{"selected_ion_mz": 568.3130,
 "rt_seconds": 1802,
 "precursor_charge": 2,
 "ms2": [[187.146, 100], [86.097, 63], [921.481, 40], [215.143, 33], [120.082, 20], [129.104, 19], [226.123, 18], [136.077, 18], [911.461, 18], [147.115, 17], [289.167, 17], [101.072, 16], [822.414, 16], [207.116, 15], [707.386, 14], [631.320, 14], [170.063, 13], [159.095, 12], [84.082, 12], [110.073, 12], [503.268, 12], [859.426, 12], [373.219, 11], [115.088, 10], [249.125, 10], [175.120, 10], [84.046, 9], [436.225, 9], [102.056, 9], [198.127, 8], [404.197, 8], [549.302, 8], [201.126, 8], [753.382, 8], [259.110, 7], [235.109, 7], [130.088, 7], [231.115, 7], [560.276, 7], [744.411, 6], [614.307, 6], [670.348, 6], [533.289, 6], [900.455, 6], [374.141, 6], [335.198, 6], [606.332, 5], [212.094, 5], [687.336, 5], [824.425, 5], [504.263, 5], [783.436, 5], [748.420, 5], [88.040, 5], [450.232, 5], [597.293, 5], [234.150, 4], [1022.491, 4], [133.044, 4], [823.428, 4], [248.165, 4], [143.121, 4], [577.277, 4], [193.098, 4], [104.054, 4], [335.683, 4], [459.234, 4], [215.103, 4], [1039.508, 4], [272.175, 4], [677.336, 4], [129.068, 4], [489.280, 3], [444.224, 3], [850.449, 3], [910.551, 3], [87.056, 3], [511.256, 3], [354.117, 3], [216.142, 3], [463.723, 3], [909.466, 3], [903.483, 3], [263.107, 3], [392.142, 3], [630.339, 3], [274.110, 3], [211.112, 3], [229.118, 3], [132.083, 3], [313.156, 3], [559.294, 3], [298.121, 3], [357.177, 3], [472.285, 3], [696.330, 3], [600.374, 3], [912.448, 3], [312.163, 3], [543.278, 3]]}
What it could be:
  TIVDTGIGMTK [0.50]
  TLVDTGIGMTK [0.50]
Measured neutral mass: 1134.611 Da
Fragment matches (best match): imm. K-NH3 84.082; imm. L/I 86.097; imm. D 88.040; imm. M 104.054; y1-H2O 129.104; y1-NH3 130.088; y1 147.115; a2 187.146; b2 215.143; y2 248.165; y4 436.225; y6 606.332; y7 707.386; y8 822.414; y9-H2O 903.483; y9 921.481

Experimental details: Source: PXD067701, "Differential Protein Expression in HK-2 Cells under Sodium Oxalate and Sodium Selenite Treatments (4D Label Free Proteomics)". The sample was taken from Homo sapiens. Recorded for this sample: strain: HK-2; material: cells. Protein digestion was performed with trypsin. Mass spectrometer: Q Exactive. Fragmentation method: HCD.